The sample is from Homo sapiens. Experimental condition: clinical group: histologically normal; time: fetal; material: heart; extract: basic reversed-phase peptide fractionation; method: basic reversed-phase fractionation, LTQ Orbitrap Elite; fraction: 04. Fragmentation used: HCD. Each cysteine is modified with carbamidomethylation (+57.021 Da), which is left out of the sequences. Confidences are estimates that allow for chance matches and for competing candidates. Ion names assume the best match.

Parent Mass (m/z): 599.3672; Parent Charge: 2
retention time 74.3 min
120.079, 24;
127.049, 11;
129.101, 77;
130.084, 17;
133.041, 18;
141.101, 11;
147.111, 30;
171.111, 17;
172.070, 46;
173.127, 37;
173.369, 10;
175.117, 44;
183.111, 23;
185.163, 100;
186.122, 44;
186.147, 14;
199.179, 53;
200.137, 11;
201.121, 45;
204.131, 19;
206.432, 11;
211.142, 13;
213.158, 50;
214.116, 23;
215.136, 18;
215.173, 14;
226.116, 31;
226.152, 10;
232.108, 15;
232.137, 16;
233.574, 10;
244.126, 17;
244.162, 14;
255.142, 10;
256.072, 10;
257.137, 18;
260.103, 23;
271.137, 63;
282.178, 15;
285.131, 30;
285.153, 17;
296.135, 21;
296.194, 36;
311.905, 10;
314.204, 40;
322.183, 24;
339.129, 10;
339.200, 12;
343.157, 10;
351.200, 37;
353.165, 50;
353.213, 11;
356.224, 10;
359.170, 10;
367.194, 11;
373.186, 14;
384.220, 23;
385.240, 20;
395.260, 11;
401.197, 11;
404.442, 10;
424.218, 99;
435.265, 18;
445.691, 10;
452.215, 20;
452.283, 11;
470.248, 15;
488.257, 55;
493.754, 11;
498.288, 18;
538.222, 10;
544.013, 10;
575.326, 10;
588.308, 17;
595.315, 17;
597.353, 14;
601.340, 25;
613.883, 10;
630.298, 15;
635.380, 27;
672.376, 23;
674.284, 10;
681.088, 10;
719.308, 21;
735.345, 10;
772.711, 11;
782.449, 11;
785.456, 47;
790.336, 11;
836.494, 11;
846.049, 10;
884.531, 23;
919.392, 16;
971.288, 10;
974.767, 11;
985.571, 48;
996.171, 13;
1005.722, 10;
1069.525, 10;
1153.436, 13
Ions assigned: 147.111 (y1), 204.131 (y2), 351.200 (y3), 488.257 (y4), 601.340 (y5), 672.376 (y6), 785.456 (y7), 884.531 (y8), 985.571 (y9), 213.158 (b2), 314.204 (b3), 129.101 (y1-H2O), 130.084 (y1-NH3), 186.122 (y2-H2O), 470.248 (y4-H2O), 296.194 (b3-H2O), 395.260 (b4-H2O), 185.163 (a2), 322.183 (int(AIH)), 385.240 (int(TVLA)), 435.265 (int(LAIH)), 120.079 (imm F)
Peptide candidates: {"LVTVLAIHFGK": 0.90}
Calculated mass: 1196.7281 Da
Error: -6.9 ppm
Observed mass: 1196.720 Da
Order not fixed by the main ion series: L1-V2